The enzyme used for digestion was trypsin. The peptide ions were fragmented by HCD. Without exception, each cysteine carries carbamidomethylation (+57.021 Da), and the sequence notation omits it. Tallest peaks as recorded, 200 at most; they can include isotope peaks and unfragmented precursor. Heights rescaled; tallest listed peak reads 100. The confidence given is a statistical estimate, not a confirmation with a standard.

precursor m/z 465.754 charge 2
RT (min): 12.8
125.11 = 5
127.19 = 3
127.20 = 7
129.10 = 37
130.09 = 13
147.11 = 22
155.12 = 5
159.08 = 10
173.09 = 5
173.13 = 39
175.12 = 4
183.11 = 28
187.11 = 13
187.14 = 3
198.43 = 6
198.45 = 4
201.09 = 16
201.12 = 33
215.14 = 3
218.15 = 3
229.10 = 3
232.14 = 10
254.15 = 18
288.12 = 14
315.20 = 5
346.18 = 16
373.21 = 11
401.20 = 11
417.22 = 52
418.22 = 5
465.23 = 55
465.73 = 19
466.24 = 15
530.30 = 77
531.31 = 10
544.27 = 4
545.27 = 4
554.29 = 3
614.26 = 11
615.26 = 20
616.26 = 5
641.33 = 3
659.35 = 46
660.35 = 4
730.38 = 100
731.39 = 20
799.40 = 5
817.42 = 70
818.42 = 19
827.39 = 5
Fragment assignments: y1 (175.12), y2 (232.14), y3 (346.18), y4 (417.22), y5 (530.30), y6 (659.35), y7 (730.38), y8 (817.42), b2 (201.12), b4 (401.20), y6-H2O (641.33), b2-H2O (183.11), b3-H2O (254.15), a2 (173.13), a4 (373.21), internal-SA (159.08), internal-AE-CO (173.09), internal-AE (201.09), internal-SAE (288.12), y5 M+1 (531.31), y6 M+1 (660.35), y7 M+1 (731.39), y8 M+1 (818.42)
Assignment: LSAELANGR (prob. 50%); or LSAEIANGR (prob. 50%)
I/L variants: identical fragment masses.
Precursor neutral mass: 929.493 Da